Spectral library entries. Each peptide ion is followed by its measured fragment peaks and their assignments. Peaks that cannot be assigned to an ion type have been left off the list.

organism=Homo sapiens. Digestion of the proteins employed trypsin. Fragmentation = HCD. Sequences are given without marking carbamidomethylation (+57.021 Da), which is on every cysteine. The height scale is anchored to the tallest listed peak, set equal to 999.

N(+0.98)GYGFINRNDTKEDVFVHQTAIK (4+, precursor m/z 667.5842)
BEGIN PEAKS
136.076	999 <imm(Y)>
129.102	384 <y1-H2O+>
697.398	275 <y6+>
147.113	260 <y1+>
130.086	223 <y1-NH3+>
943.536	216 <y8+>
778.072	199 <y20+++>
173.056	155 <b2+>
120.081	130 <imm(F)>
145.061	127 <a2+>
432.280	125 <y4+>
796.468	116 <y7+>
560.339	110 <y5+>
193.097	103 <int. GY-CO>
260.197	101 <y2+>
349.203	96 <y6++>
1152.504	95 <b10+>
308.123	74 <a3+>
1157.633	70 <y10+>
221.092	68 <int. GY>
643.838	65 <y11++>
472.271	60 <y8++>
543.313	60 <y5-NH3+>
219.149	59 <int. VF-CO>
707.886	57 <y12++>
247.144	56 <int. VF>
1286.664	55 <y11+>
872.940	54 <y15++>
266.124	49 <int. HQ>
END PEAKS
Match confidence: 0.98